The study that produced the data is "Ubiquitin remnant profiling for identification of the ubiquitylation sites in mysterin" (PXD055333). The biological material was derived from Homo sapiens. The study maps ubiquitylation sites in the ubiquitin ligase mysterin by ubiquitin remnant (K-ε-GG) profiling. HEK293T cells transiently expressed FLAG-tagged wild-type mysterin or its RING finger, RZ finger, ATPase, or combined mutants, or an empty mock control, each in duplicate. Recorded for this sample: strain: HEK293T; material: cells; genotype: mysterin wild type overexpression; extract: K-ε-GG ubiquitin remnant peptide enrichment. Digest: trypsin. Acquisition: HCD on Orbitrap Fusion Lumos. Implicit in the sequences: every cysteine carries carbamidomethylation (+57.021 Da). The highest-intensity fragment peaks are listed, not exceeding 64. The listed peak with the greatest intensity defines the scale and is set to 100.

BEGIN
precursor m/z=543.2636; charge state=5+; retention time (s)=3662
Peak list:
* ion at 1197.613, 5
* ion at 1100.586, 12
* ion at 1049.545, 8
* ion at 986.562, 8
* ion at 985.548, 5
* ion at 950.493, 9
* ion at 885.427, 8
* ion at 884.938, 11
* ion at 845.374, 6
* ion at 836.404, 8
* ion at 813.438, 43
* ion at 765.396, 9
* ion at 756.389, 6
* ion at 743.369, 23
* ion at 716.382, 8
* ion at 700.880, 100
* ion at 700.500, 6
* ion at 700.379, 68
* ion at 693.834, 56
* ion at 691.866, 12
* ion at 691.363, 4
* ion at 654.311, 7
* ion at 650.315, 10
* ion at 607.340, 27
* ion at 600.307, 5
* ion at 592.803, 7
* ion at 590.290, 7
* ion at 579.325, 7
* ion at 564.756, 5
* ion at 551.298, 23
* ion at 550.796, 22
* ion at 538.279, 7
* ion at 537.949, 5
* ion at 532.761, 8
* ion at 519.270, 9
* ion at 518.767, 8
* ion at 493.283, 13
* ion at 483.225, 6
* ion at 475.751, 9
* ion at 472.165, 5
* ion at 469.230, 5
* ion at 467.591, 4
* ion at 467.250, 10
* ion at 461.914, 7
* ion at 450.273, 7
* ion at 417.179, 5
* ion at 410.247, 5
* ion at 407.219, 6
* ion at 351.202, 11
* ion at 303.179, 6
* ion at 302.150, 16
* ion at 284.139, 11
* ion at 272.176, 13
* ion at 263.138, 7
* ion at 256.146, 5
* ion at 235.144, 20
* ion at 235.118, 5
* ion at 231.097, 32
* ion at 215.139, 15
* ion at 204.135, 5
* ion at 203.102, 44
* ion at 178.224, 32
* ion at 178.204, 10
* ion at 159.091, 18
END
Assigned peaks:
303.179	y3
579.325	y5
716.382	y6
813.438	y7
407.219	y7++
950.493	y8
475.751	y8++
519.270	y9++
592.803	y10++
650.315	y11++
693.834	y12++
743.369	y13++
836.404	y14++
884.938	y15++
590.290	y15+++
263.138	b2
235.144	a2
159.091	W immonium
Sequence: VYMGHGGK(gg)PWVSDFSHPHYLAGR
Certainty: 0.99
Chemical formula: C124H174N36O32S | Calculated mass: 2711.2816 Da | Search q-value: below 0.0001 | Species: Homo sapiens | Measured neutral mass: 2711.282 Da | Order not shown by the fragments: V1-Y2, M3-K8, Y19-L20, A21-R23